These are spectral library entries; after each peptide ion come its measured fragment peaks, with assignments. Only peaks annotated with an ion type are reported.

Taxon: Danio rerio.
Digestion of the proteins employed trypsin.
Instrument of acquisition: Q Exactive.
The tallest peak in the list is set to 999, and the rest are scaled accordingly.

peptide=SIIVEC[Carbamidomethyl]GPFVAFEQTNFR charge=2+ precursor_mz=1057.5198
173.128 (617) <a(2)>;
175.119 (87) <y(1)>;
185.164 (81) <int(IV-28)>;
201.123 (999) <b(2)>;
213.159 (132) <int(IV)>;
229.118 (80) <int(VE)>;
314.205 (734) <b(3)>;
322.187 (358) <y(2)>;
413.274 (141) <b(4)>;
665.332 (113) <y(5)>;
941.435 (277) <y(7)>;
1012.473 (648) <y(8)>;
1355.680 (389) <y(11)>;
1412.689 (565) <y(12)>;
1572.710 (391) <y(13)>;
1701.757 (402) <y(14)>
Certainty: near certain, 99%

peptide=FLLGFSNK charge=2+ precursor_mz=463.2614
84.081 (60) <imm K-17>;
86.097 (999) <imm L/I>;
120.081 (958) <imm F>;
129.102 (126) <y(1)-18>;
130.086 (30) <y(1)-17>;
147.112 (50) <y(1)>;
177.102 (27) <int(GF-28)>;
205.097 (27) <int(GF)>;
233.164 (503) <a(2)>;
261.159 (227) <b(2)>;
348.187 (60) <y(3)>;
495.253 (26) <y(4)>;
552.277 (85) <y(5)>;
665.359 (113) <b(6)>
Certainty: near certain, 99%

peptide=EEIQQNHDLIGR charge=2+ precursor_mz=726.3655
101.071 (578) <imm Q>;
102.055 (398) <a(1)>;
110.071 (424) <imm H>;
175.119 (410) <y(1)>;
231.096 (415) <a(2)>;
232.140 (801) <y(2)>;
241.081 (373) <b(2)-18>;
242.149 (296) <int(IQ)>;
259.092 (999) <b(2)>;
345.223 (246) <y(3)>;
458.308 (462) <y(4)>;
573.335 (247) <y(5)>;
710.395 (305) <y(6)>;
824.440 (383) <y(7)>;
952.500 (469) <y(8)>;
1080.544 (292) <y(9)>
Certainty: near certain, 99%

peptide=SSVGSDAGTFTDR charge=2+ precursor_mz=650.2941
101.071 (98) <int(AG-28)>;
120.081 (273) <imm F>;
129.066 (104) <int(AG)>;
129.102 (198) <int(VG-28)>;
147.076 (229) <a(2)>;
157.061 (114) <b(2)-18>;
157.097 (107) <int(VG)>;
159.076 (113) <int(GT)>;
159.113 (184) <int(SV-28)>;
175.071 (362) <b(2)>;
175.119 (474) <y(1)>;
187.071 (86) <int(DA)>;
187.107 (101) <int(SV)>;
244.128 (96) <int(SVG)>;
256.129 (355) <b(3)-18>;
391.196 (94) <y(3)>;
538.260 (127) <y(4)>;
639.306 (118) <y(5)>;
696.329 (513) <y(6)>;
767.366 (599) <y(7)>;
882.392 (278) <y(8)>;
969.422 (271) <y(9)>;
1008.435 (125) <y(10)-18>;
1026.447 (999) <y(10)>
Certainty: near certain, 99%

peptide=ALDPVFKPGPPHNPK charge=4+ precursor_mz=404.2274
120.081 (528) <imm F>;
129.102 (999) <y(1)-18>;
130.086 (133) <y(1)-17>;
147.113 (213) <y(1)>;
157.133 (644) <a(2)>;
185.128 (131) <b(2)>;
244.165 (230) <y(2)>;
422.228 (141) <y(8)^2+>;
592.320 (155) <y(5)>;
600.286 (143) <int(PGPPHN)>;
689.375 (136) <y(6)>;
746.393 (105) <y(7)>;
843.445 (561) <y(8)>
Certainty: near certain, 99%